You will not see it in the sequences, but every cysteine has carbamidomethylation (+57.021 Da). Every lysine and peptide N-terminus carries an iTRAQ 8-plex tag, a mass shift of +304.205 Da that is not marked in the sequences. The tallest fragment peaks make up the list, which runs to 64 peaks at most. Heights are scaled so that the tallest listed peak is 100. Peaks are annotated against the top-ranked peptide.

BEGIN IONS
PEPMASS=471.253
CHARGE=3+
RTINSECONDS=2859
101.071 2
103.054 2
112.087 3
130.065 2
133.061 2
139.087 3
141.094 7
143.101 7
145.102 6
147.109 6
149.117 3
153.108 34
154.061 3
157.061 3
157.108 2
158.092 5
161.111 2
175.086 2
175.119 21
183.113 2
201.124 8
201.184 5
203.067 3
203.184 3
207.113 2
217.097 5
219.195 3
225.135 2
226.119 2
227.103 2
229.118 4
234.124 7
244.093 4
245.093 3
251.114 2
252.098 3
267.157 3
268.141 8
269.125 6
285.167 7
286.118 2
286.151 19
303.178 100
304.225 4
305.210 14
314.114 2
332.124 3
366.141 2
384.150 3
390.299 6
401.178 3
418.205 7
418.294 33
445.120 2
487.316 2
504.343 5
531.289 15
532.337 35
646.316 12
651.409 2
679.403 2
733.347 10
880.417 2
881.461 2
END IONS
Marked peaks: 175.119 is y(1); 303.178 is y(2); 418.205 is y(3); 531.289 is y(4); 646.316 is y(5); 733.347 is y(6); 880.417 is y(7); 418.294 is b(1); 532.337 is b(2); 679.403 is b(3); 881.461 is b(5); 157.108 is y(1)-H2O; 158.092 is y(1)-NH3; 285.167 is y(2)-H2O; 286.151 is y(2)-NH3; 401.178 is y(3)-NH3; 390.299 is a(1); 504.343 is a(2); 651.409 is a(3); 201.124 is DL-CO internal; 203.067 is SD internal; 229.118 is DL internal; 244.093 is DQ internal; 101.071 is imm(Q); 112.087 is imm(R-NH3); 305.210 is cleaved tag
Matches:
1. INFSDLDQR | confident, 99%
Molecular formula: C54[13C]7H98N17[15N]O20; Explained intensity: 67%; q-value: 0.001; Order not fixed by the main ion series: none

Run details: The sample comes from Rattus rattus. Sample conditions: material: INS-1E insulinoma cells; strain: INS-1E. The peptides come from proteins digested with trypsin. These are HCD spectra acquired on LTQ Orbitrap Velos.